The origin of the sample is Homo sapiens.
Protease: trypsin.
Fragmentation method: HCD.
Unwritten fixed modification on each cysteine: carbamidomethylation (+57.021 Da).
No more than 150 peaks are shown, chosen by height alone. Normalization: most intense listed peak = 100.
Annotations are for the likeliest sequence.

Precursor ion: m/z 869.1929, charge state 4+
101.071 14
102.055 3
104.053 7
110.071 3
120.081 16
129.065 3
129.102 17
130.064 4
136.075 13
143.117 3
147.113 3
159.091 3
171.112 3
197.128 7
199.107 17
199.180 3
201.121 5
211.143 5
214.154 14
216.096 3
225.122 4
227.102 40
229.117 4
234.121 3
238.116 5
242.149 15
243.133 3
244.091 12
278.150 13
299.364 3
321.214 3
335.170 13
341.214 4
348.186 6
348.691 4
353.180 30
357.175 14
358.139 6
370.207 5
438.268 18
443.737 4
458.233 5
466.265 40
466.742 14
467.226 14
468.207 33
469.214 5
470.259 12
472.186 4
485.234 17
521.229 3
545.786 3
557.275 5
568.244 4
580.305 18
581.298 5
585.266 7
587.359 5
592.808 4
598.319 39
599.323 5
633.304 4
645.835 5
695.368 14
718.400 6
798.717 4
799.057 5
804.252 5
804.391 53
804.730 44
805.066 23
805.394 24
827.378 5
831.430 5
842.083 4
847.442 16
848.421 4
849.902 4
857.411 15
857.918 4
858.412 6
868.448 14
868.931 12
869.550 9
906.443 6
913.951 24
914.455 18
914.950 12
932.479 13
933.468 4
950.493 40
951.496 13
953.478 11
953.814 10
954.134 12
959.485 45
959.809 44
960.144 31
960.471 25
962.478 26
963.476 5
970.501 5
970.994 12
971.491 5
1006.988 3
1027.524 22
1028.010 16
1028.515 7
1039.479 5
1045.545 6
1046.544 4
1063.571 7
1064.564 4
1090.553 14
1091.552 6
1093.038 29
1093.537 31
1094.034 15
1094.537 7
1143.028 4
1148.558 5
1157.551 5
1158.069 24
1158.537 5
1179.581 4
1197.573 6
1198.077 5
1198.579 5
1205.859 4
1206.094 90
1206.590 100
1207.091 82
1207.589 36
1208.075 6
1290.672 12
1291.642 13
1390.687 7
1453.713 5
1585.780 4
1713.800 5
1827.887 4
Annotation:
mz,ion
1206.590,y20^2 M+1
1206.094,y20^2
1207.091,y20^2 M+2
804.391,y20^3
959.485,y25^3
804.730,y20^3 M+1
950.493,b9
227.102,internal PE
466.265,internal PPTGL
598.319,b5
1207.589,y20^2 M+3
468.207,b4-NH3
1093.537,y18^2 M+1
353.180,b3-NH3
1093.038,y18^2
962.478,y8
805.394,y20^3 M+3
913.951,y15^2
805.066,y20^3 M+2
1027.524,y17^2
914.455,y15^2 M+1
580.305,b5-H2O
129.102,y1-H2O
199.107,internal PT
485.234,b4
847.442,y7
857.411,y14^2
1094.034,y18^2 M+2
242.149,b2
357.175,internal IQD
214.154,a2
1090.553,y9
695.368,b6
467.226,b4-H2O
101.071,a1
932.479,b9-H2O
136.075,immonium Y
951.496,b9 M+1
914.950,y15^2 M+2
470.259,internal IQDL
244.091,internal QD
1290.672,y11
585.266,internal PEMNL
1094.537,y18^2 M+3
104.053,immonium M
1063.571,b10
1091.552,y9 M+1
1045.545,b10-H2O
358.139,internal PEM
1197.573,y20-NH3^2
718.400,y6
599.323,b5 M+1
1148.558,y19-H2O^2
1198.579,y20-NH3^2 M+2
1713.800,y14
970.501,y16^2
1198.077,y20-NH3^2 M+1
1157.551,y19^2
581.298,b5-NH3
963.476,y8 M+1
587.359,y5
469.214,b4-NH3 M+1
370.207,b3
211.143,internal LP
201.121,internal SL
1453.713,y12
645.835,y11^2
225.122,b2-NH3
933.468,b9-NH3
857.918,y14^2 M+1
1046.544,b10-H2O M+1
472.186,internal PEMN
842.083,y21^3
848.421,y14-H2O^2
341.214,internal NLL
229.117,internal DL
545.786,y9^2
171.112,internal GL
216.096,internal QD-CO
143.117,internal GL-CO
147.113,y1
102.055,immonium E
243.133,internal LE
Candidates:
1. QIQDLPPTGLPEMNLLEMYSLKDEMGNLRK (prob. 99%)
Modified residues: none; Chemical formula: C151H249N39O48S3; Calculated mass: 3472.7404 Da; Precursor error: +0.6 ppm; Explained intensity: 74%; Organism: Homo sapiens